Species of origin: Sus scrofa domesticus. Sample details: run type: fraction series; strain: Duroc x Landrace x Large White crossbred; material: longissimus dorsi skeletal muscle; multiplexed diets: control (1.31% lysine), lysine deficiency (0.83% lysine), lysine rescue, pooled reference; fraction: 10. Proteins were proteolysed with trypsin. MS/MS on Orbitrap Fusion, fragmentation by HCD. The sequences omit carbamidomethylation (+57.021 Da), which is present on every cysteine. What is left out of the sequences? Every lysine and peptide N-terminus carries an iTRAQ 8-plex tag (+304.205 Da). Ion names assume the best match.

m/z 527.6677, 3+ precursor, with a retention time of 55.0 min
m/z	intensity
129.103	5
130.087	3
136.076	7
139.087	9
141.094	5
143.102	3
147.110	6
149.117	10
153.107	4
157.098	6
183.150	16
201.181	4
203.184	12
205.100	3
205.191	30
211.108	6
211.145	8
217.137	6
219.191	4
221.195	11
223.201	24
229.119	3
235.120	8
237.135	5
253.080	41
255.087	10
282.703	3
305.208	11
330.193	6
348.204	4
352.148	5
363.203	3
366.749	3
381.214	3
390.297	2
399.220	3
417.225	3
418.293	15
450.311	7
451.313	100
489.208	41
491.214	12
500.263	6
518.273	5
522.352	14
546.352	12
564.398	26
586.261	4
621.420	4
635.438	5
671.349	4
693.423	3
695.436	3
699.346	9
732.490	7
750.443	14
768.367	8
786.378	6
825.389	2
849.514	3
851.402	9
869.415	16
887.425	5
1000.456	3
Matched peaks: y1 +K at 451.313; y2 +A at 522.352; y3 +L at 635.438; y4 +P at 732.490; y4++ at 366.749; b1 +I at 418.293; b2 +Q at 546.352; b3 +F at 693.423; b4 +G at 750.443; b5 +V at 849.514; a1 at 390.297
Possible identities: {"IQFGVPLAK": 0.99}
Mods: only the fixed ones
Chemical formula: C61[13C]14H125N17[15N]2O17
Theoretical neutral mass: 1579.9911 Da
Error: -6.2 ppm
Cleavages seen: 8 of 8
Observed mass: 1579.981 Da
Stretches of unproven order: none